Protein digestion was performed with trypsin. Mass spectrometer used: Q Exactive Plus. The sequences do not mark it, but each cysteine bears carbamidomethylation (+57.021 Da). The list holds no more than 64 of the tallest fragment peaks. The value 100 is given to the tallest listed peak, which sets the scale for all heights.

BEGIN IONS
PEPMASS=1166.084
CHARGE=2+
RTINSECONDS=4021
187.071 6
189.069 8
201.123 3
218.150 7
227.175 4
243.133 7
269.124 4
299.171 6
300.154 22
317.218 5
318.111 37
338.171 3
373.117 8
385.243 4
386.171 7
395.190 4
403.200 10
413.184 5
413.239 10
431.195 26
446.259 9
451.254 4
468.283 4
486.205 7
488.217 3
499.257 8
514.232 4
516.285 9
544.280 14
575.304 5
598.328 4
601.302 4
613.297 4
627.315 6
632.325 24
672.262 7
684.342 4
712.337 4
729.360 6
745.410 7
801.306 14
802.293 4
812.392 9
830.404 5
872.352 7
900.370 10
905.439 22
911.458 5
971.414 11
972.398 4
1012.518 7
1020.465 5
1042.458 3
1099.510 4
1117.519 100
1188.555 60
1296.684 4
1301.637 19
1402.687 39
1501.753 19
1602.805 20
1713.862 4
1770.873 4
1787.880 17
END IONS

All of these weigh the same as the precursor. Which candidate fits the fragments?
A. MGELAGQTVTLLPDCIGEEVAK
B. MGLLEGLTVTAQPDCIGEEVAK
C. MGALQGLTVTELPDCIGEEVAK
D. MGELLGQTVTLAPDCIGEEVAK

Answer: D
Matching the b and y ions to the spectrum gives 12 for A, 13 for B, 10 for C and 22 for D.

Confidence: firm, 99%
Peak labels: 1117.519 (y10) | 1188.555 (y11) | 1402.687 (y13) | 318.111 (b3) | 431.195 (b4) | 632.325 (y6) | 905.439 (y8) | 300.154 (int(GEL)) | 1602.805 (y15) | 1301.637 (y12) | 1501.753 (y14) | 1787.880 (y17) | 544.280 (b5) | 403.200 (a4) | 413.239 (int(GELL)) | 516.285 (a5) | 446.259 (y4) | 812.392 (b8-H2O) | 189.069 (b2) | 373.117 (int(PDC)) | 486.205 (int(PDCI)) | 672.262 (int(PDCIGE)) | 745.410 (y7) | 218.150 (y2) | 243.133 (int(EL)) | 1012.518 (b10-H2O) | 729.360 (b7) | 299.171 (int(LGQ)) | 187.071 (int(GE)) | 830.404 (b8) | 911.458 (b9-H2O) | 317.218 (y3) | 1020.465 (y9) | 413.184 (b4-H2O) | 575.304 (y5) | 227.175 (int(LL)) | 712.337 (b7-NH3) | 601.302 (b6) | 1099.510 (y10-H2O) | 385.243 (int(VTLA)) | 201.123 (y2-NH3)